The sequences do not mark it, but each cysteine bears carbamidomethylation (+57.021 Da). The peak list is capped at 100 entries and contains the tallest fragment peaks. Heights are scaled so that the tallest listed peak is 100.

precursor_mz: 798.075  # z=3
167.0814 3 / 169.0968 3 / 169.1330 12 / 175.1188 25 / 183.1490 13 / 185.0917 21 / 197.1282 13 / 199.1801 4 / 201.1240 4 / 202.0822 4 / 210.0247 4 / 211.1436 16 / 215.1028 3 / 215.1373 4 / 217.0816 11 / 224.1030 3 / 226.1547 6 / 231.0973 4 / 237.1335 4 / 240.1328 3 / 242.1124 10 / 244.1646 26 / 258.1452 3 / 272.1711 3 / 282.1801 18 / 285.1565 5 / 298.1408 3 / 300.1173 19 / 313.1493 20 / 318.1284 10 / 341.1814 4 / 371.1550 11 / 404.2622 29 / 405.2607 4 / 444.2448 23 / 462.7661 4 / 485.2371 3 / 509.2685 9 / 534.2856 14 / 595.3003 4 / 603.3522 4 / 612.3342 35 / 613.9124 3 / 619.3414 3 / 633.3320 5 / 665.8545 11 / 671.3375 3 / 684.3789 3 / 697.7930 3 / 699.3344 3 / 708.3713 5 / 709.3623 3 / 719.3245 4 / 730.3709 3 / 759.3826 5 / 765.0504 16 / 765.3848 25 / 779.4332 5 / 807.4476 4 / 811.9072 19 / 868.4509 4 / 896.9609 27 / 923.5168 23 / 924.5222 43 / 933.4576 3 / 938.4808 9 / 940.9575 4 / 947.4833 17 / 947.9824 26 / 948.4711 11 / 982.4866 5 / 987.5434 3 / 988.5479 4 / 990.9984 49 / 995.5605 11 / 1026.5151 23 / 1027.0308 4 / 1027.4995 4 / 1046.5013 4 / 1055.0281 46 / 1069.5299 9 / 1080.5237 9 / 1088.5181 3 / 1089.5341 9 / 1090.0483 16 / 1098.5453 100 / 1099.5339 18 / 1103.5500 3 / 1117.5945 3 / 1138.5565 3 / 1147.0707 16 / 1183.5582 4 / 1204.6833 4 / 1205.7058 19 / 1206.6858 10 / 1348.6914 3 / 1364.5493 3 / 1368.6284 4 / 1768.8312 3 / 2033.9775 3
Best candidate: VPSGASTGIYEALELRDNDKTR [99%]
Mods: none
Formula: C101H166N30O37
Intensity explained: 51%
Bonds covered: 15 of 21
Residues the ladder does not order: A12-E14, L15-D17, N18-D19, K20-T21
Peak annotations: 167.0814 PS-H2O internal, 169.1330 a(2), 175.1188 y(1), 185.0917 PS internal, 197.1282 b(2), 224.1030 PSG-H2O internal, 242.1124 PSG internal, 313.1493 PSGA internal, 341.1814 b(4), 404.2622 y(3), 509.2685 y(8)++, 633.3320 y(5), 665.8545 y(11)++, 730.3709 y(12)++, 765.0504 y(21)+++, 765.3848 y(21)+++ 13C, 811.9072 y(13)++, 868.4509 y(14)++, 896.9609 y(15)++, 933.4576 b(10), 938.4808 y(16)-H2O++, 947.4833 y(16)++, 947.9824 y(16)++ 13C, 982.4866 y(17)-NH3++, 990.9984 y(17)++, 1026.5151 y(18)++, 1046.5013 y(19)-NH3++, 1055.0281 y(19)++, 1089.5341 y(20)-H2O++, 1098.5453 y(20)++, 1138.5565 y(21)-NH3++, 1147.0707 y(21)++

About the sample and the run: Species of origin: Homo sapiens. Sample conditions: clinical group: rheumatoid arthritis; material: CD4+ T cells; method: LC-MS/MS Q Exactive. Ion dissociation was performed by HCD.